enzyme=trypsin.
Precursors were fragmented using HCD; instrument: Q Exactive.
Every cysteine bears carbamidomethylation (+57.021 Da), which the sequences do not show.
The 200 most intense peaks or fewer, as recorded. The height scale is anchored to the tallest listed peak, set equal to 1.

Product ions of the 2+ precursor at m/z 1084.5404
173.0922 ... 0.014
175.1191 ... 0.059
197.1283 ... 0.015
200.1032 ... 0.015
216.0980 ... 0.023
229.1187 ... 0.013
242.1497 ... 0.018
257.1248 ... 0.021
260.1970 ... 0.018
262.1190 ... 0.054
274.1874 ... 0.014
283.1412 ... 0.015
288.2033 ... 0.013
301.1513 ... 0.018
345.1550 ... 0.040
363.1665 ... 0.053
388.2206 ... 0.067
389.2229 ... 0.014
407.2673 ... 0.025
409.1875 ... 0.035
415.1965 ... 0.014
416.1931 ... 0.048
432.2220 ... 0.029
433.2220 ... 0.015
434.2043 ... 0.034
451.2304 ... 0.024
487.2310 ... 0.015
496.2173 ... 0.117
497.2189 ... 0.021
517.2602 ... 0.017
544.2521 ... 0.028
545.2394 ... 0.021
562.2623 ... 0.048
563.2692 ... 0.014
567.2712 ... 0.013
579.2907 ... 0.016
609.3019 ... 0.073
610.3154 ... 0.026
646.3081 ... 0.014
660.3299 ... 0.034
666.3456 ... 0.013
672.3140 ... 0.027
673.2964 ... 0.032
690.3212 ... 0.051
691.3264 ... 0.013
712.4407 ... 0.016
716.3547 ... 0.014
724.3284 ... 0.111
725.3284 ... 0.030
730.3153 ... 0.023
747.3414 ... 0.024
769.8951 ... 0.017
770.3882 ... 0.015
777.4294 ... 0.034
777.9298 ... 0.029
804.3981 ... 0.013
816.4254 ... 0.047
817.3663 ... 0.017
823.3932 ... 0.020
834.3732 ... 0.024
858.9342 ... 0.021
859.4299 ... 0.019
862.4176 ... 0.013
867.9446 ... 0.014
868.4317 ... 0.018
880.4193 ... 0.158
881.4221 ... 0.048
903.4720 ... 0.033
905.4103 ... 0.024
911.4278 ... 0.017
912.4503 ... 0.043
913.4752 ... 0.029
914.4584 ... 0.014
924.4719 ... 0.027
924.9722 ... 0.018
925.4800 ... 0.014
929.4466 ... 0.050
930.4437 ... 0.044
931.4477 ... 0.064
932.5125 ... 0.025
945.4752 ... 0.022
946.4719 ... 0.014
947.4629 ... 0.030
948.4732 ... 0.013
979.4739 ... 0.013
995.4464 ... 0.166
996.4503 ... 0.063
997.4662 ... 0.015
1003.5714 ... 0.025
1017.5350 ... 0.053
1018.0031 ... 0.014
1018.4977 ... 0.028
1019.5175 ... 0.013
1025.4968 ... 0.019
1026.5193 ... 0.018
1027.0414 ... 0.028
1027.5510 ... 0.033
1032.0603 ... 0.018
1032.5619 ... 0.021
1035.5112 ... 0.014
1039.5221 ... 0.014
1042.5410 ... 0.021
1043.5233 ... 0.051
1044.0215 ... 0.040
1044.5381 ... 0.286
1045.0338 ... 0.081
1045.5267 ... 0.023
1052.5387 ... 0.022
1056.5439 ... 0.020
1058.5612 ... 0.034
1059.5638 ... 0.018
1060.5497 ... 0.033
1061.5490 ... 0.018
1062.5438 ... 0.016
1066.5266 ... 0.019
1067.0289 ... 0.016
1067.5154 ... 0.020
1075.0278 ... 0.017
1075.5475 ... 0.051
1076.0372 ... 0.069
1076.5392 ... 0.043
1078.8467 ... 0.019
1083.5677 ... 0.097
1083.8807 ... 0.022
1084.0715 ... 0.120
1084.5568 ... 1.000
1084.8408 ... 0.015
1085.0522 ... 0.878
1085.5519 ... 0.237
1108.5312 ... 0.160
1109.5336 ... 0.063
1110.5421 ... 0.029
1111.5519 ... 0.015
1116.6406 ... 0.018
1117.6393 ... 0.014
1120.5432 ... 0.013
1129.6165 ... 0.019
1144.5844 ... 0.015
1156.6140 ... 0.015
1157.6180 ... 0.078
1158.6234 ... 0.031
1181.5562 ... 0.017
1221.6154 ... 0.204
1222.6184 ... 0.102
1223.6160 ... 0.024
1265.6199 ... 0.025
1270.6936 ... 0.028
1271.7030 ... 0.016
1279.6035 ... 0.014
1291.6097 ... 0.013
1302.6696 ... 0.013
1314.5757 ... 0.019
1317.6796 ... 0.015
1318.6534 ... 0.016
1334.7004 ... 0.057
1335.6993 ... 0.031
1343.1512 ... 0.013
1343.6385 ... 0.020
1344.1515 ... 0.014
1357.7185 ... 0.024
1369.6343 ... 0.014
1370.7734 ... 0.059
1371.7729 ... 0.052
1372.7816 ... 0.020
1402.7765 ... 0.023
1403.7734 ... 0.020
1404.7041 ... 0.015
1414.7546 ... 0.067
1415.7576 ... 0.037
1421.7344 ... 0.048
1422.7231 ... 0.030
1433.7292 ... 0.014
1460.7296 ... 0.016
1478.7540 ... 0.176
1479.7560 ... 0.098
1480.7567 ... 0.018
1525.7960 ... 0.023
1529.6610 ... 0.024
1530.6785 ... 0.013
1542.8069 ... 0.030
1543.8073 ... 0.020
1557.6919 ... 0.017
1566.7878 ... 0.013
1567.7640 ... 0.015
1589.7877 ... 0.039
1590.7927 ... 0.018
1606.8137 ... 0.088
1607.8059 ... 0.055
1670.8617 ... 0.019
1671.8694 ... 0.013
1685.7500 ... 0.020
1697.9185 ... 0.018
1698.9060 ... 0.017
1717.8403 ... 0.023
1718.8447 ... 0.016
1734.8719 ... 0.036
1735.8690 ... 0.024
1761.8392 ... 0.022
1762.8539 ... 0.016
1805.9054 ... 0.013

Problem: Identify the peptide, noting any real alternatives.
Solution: FNTAQQGSILLDGVDISSM[Oxidation]R (confident)

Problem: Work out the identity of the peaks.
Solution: {"1044.54": "y10-CH4SO", "1221.62": "y11", "1478.75": "y14", "995.45": "y9", "1108.53": "y10", "880.42": "y8", "496.22": "y4", "724.33": "y6", "1222.62": "y11 M+1", "1479.76": "y14 M+1", "1606.81": "y15", "1157.62": "y11-CH4SO", "609.30": "y5", "1414.75": "y14-CH4SO", "931.45": "y9-CH4SO", "996.45": "y9 M+1", "1109.53": "y10 M+1", "175.12": "y1", "1334.70": "y12", "1607.81": "y15 M+1", "262.12": "b2", "363.17": "b3", "690.32": "b6", "1043.52": "b10-NH3", "929.45": "b9-H2O", "562.26": "b5", "416.19": "b4-H2O", "881.42": "y8 M+1", "1421.73": "y13", "816.43": "y8-CH4SO", "930.44": "b9-H2O M+1", "345.16": "b3-H2O", "1589.79": "y15-NH3", "1415.76": "y14-CH4SO M+1", "1734.87": "y16", "409.19": "y3", "660.33": "y6-CH4SO", "434.20": "b4", "1060.55": "b10", "673.30": "b6-NH3", "1335.70": "y12 M+1", "1158.62": "y11-CH4SO M+1", "1542.81": "y15-CH4SO", "947.46": "b9", "725.33": "y6 M+1", "1110.54": "y10 M+2", "432.22": "y4-CH4SO", "544.25": "b5-H2O", "1270.69": "y12-CH4SO", "672.31": "b6-H2O", "1223.62": "y11 M+2", "834.37": "b8", "1735.87": "y16 M+1", "747.34": "b7", "216.10": "NT internal", "730.32": "b7-NH3", "1717.84": "y16-NH3", "945.48": "y18-NH3²⁺", "1052.54": "precursor-CH4SO²⁺", "1042.54": "b10-H2O", "257.12": "QQ internal", "545.24": "b5-NH3", "858.93": "y16-H2O²⁺", "497.22": "y4 M+1", "823.39": "y7", "1543.81": "y15-CH4SO M+1", "1670.86": "y16-CH4SO", "859.43": "y16-H2O²⁺ M+1", "1590.79": "y15-NH3 M+1", "1480.76": "y14 M+2", "301.15": "TAQ internal", "1061.55": "b10 M+1", "1718.84": "y16-NH3 M+1", "1460.73": "y14-H2O", "1062.54": "b10 M+2", "1271.70": "y12-CH4SO M+1", "1111.55": "y10 M+3", "1317.68": "y12-NH3", "1404.70": "y13-NH3", "433.22": "y4-CH4SO M+1", "283.14": "TAQ-H2O internal", "200.10": "AQ internal", "415.20": "NTAQ internal", "867.94": "y16²⁺", "563.27": "b5 M+1", "173.09": "TA internal", "1805.91": "y17", "1671.87": "y16-CH4SO M+1", "948.47": "b9 M+1", "862.42": "y8-H2O", "691.33": "b6 M+1", "229.12": "LD internal"}

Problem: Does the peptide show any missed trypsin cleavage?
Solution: No.

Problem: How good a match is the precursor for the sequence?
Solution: The theoretical m/z is 1084.5362, which gives an error of +3.8 ppm.

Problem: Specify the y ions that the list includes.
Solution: y1, y3, y4, y5, y6, y7, y8, y9, y10, y11, y12, y13, y14, y15, y16 and y17.

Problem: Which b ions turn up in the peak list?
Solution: b2, b3, b4, b5, b6, b7, b8, b9 and b10.